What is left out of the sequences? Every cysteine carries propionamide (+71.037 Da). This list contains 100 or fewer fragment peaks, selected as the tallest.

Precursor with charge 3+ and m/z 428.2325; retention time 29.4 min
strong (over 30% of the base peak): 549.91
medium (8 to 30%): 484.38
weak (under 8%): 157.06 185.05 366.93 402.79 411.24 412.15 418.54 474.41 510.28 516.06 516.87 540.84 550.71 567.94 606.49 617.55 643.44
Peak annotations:
m/z 484.38: y_9^2
m/z 549.91: y_10^2
m/z 366.93: y_10^3
m/z 185.05: b_2
m/z 157.06: a_2
ID: AIMVTGSLPEHK
P(correct): 90%
Not ruled out: none in contention
Error: +0.4 ppm; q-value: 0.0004; Stretches of unproven order: A1-I2, V4-K12

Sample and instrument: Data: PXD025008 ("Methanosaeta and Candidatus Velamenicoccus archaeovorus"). Conditions of this sample: run type: fraction series; organism: Methanosaeta and Candidatus Velamenicoccus archaeovorus (enrichment culture); material: cells; medium: methanogenic medium with limonene as carbon source; fraction: gel slice 10. The protein sample was treated with trypsin for digestion. Note that the data were acquired on LTQ Orbitrap Velos with CID fragmentation. MS2 resolution: low (0.5 m/z tolerance).